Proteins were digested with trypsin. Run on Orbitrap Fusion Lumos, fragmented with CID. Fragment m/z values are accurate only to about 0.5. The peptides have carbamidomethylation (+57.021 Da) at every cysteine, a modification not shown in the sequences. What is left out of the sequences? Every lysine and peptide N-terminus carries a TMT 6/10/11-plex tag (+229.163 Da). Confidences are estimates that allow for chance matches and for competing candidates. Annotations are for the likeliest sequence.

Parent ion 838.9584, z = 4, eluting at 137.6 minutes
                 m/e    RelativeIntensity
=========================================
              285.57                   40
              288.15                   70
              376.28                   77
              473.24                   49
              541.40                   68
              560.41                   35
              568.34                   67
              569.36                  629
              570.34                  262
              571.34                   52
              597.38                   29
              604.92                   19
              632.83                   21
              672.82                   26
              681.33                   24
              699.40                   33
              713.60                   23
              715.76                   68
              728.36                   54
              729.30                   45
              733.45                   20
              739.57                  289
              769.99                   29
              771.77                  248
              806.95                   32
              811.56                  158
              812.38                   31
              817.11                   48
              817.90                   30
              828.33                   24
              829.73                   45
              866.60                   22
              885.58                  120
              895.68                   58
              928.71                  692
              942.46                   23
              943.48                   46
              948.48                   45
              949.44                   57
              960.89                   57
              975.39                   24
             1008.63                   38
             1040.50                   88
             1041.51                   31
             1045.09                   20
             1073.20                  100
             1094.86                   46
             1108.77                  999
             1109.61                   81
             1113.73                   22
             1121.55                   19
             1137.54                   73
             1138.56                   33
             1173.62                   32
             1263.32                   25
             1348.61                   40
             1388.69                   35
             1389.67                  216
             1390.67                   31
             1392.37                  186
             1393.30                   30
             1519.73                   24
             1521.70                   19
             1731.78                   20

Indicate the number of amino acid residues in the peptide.
Length: 25 residues.

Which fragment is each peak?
{"376.28": "y1", "473.24": "y2", "570.34": "y3", "699.40": "y4", "828.33": "y5", "1040.50": "y7", "1137.54": "y8", "569.36": "y8^2+", "1731.78": "y14", "866.60": "y14^2+", "1045.09": "y15^2+", "1113.73": "y16^2+", "632.83": "b10^2+", "811.56": "b11^2+", "895.68": "b13^2+", "1008.63": "b15^2+", "1073.20": "b16^2+", "1108.77": "b17^2+", "739.57": "b17^3+", "771.77": "b18^3+", "885.58": "b21^3+", "1392.37": "b22^2+", "928.71": "b22^3+", "681.33": "y4-H2O", "571.34": "y3 isotope", "1041.51": "y7 isotope", "1138.56": "y8 isotope"}

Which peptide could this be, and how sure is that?
TAWLQGGLAHKPAPEEAPPDEEPPK - 99%

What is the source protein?
Rod outer segment membrane protein 1 (Rom1, P32958), residues 321 to 345.

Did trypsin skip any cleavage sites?
It has none.

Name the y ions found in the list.
y1, y2, y3, y4, y5, y7, y8, y14, y15 and y16.